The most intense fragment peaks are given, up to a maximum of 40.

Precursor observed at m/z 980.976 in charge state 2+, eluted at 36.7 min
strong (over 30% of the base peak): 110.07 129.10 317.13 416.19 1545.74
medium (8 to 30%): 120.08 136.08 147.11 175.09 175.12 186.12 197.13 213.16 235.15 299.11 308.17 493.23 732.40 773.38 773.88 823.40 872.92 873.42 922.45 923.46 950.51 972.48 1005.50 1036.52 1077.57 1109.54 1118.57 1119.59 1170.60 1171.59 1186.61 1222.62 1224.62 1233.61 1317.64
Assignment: W(ox)NVPMMGGDAANNLDLVK [90%]
Calculated mass: 1959.9183 Da; Matched intensity: 41%; Backbone bonds with an ion: 5 of 17; Protein: Amino acid ABC transporter, periplasmic-binding protein (DVU_0712, Q72E67); Protein's organism: Nitratidesulfovibrio vulgaris; Neutral mass: 1959.937 Da; Order not fixed by the main ion series: W1-N2, P4-M5, G7-V17
Assignments:
129.10  y1-H2O
147.11  y1
175.09  a1
299.11  b2-H2O
317.13  b2
416.19  b3
773.38  y15²⁺
773.88  y15²⁺ M+1
1186.61  y12
1317.64  y13
1545.74  y15

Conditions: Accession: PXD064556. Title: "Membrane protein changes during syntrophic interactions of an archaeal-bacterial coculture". Organisms in this study: Nitratidesulfovibrio vulgaris str. Hildenborough and Methanococcus maripaludis S2. Recorded for this sample: material: whole cells; medium: CCMA medium, anaerobic, 37 °C; time: stationary phase. The sample was digested using trypsin. The spectra come from Orbitrap Exploris 480, and fragmentation was by HCD.